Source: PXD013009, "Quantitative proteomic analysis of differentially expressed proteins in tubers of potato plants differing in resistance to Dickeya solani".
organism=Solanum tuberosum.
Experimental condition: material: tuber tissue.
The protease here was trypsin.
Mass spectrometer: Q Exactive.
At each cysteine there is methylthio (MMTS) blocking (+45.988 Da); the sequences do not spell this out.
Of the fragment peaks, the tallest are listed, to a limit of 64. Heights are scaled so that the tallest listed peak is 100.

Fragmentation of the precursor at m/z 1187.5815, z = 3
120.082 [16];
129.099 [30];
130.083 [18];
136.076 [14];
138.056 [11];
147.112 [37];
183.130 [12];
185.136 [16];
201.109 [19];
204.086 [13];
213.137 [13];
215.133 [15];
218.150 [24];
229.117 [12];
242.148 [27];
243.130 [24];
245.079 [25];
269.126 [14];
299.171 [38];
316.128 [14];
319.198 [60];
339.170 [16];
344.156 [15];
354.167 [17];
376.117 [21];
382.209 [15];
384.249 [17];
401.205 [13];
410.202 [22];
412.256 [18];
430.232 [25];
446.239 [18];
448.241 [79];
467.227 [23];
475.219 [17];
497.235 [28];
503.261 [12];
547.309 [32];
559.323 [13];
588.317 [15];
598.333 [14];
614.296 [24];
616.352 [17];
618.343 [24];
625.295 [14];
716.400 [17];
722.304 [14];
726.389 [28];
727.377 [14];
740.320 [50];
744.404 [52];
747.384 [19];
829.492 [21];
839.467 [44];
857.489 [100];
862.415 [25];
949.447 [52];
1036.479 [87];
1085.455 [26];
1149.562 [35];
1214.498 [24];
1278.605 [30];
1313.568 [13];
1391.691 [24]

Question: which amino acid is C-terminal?
Lysine [K].

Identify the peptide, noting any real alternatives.
#1 IQGIGAGFIPGNLDQDVMDEVIEISSDEAVETAK, 99%

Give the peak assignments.
147.11 y1; 218.15 y2; 319.20 y3; 448.24 y4; 547.31 y5; 618.34 y6; 747.38 y7; 862.42 y8; 949.45 y9; 1036.48 y10; 1149.56 y11; 1278.61 y12; 1391.69 y13; 242.15 b2; 299.17 b3; 412.26 b4; 744.40 b8; 857.49 b9; 430.23 y4-H2O; 726.39 b8-H2O; 727.38 b8-NH3; 829.49 a9; 229.12 internal LD; 245.08 internal DE; 269.13 internal PGN; 376.12 internal MDE; 382.21 internal IPGN; 401.21 internal AVET; 497.24 internal PGNLD; 625.30 internal PGNLDQ; 120.08 imm(F)

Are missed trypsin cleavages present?
Zero.